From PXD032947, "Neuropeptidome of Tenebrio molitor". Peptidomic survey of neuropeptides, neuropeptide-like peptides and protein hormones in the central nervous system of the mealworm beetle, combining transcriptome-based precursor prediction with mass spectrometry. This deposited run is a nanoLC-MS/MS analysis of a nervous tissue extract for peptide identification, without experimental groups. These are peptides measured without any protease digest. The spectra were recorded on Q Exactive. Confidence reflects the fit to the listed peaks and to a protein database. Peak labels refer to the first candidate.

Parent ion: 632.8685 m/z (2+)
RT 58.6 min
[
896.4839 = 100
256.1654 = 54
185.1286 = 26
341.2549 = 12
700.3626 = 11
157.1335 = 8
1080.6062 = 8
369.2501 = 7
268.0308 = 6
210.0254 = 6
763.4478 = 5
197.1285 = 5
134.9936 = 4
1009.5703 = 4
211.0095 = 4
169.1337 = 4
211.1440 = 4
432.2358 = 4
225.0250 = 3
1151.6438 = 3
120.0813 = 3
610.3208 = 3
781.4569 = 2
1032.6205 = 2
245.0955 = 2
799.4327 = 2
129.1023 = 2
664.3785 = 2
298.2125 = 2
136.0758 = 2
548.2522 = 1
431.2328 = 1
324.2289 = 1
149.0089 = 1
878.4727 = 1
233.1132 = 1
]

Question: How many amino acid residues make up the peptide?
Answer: The peptide has 12 residues.

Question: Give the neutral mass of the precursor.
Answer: 1263.722 Da, from (m/z − 1.00728) × 2.

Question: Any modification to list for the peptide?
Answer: No, none.

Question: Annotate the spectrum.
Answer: a2 = 157.13, PV-CO internal = 169.13, b2 = 185.13, PV internal = 197.13, LP internal = 211.14, y2 = 233.11, b3 = 256.17, a4 = 341.25, b4 = 369.25, PVPRDV internal = 664.38, y6 = 700.36, y7 = 799.43, y8-H2O = 878.47, y8 = 896.48, y9 = 1009.57, b10 = 1032.62, y10 = 1080.61, y11 = 1151.64

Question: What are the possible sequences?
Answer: IAALPVPRDVVD [0.99]